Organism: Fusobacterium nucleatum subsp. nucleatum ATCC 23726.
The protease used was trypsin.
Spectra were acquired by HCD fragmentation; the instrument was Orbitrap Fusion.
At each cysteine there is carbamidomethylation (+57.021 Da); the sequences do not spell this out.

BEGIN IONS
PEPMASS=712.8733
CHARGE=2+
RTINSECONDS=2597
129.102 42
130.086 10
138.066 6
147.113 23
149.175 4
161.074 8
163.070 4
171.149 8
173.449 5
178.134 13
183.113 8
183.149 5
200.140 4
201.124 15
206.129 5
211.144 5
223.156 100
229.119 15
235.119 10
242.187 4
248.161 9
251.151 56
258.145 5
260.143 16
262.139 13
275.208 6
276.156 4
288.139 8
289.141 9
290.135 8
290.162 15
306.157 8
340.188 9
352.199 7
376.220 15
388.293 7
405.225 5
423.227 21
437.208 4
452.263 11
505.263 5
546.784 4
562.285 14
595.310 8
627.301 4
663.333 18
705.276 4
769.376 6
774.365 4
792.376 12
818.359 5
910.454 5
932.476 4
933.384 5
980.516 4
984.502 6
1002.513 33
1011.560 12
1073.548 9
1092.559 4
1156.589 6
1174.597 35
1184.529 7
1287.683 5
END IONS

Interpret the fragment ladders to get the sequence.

Precursor (2+) at m/z 712.8733: neutral mass 1423.732 Da.

y ions: C-terminus first, starting mass water plus a proton (19.018):
y1 147.113: +128.095 = K
y2 248.161: +101.048 = T
y? 376.220: +128.059 = a gap (could be Q, or A + G, in either order)
y? 505.263: +129.043 = E
y? 562.285: +57.022 = G
y? 663.333: +101.048 = T
y? 792.376: +129.043 = E
y? 1002.513: +210.137 = a gap (could be L/I + P, in either order)
y? 1073.548: +71.035 = A
y? 1174.597: +101.049 = T
y? 1287.683: +113.086 = L/I
Step from the final y ion to the whole peptide (MH+): 137.06 = H

b fragments, read from the N-terminus, starting with one proton (1.007):
b2 251.151: +250.144 = a gap (could be H + L/I, in either order)
b3 352.199: +101.048 = T

Reading, N- to C-terminus: HLTA<210.137>ETGE<128.059>TK (unresolved stretches are given as masses). Each L may be isoleucine.

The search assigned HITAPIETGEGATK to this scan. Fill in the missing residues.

210.137 = PI (calculated 210.137)
128.059 = GA (calculated 128.059)
The peptide's calculated mass is 1423.731 Da.

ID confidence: near certain
Peak labels:
ion	m/z
y1-H2O	129.10
y1-NH3	130.09
y1	147.11
int PI-CO	183.15
int PI	211.14
a2	223.16
y2	248.16
b2	251.15
int PIE	340.19
b3	352.20
y4	376.22
b4-H2O	405.23
y5	505.26
y6	562.29
int PIETGE	627.30
y7	663.33
y8-H2O	774.37
y8	792.38
y10-H2O	984.50
y10	1002.51
y11	1073.55
y12-H2O	1156.59
y12	1174.60
y13	1287.68